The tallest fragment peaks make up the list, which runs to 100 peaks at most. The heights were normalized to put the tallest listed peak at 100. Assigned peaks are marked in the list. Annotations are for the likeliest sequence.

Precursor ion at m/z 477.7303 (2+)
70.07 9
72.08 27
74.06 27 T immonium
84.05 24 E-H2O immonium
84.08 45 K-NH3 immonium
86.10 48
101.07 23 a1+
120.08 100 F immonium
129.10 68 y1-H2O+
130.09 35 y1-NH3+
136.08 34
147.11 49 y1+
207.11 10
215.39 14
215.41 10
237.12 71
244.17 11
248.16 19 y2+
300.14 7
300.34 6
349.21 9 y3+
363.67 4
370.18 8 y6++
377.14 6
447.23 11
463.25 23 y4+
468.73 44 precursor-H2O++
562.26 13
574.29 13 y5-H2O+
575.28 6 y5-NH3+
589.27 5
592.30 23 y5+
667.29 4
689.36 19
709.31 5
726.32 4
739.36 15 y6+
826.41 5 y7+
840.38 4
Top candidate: QSFENTTK (0.99)
Modifications: none; Calculated monoisotopic mass: 953.4454 Da; Matched intensity: 63%; Cleavages seen: 7 of 7; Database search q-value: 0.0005; Taxon: Plasmodium falciparum; Measured neutral mass: 953.446 Da

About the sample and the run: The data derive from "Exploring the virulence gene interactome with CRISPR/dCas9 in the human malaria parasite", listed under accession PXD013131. Species of origin: Plasmodium falciparum 3D7. The study identifies proteins associated with var virulence gene regulatory elements in Plasmodium falciparum by targeting a tagged, catalytically inactive Cas9 to var promoters or introns, cross-linking, and immunoprecipitating chromatin for label-free proteomics. A non-targeted dCas9 strain served as background control, with replicate immunoprecipitations per strain. Experimental condition: strain: 3D7. Digestion of the proteins employed trypsin. Peptides were fragmented with HCD and the spectra were recorded on Q Exactive HF-X.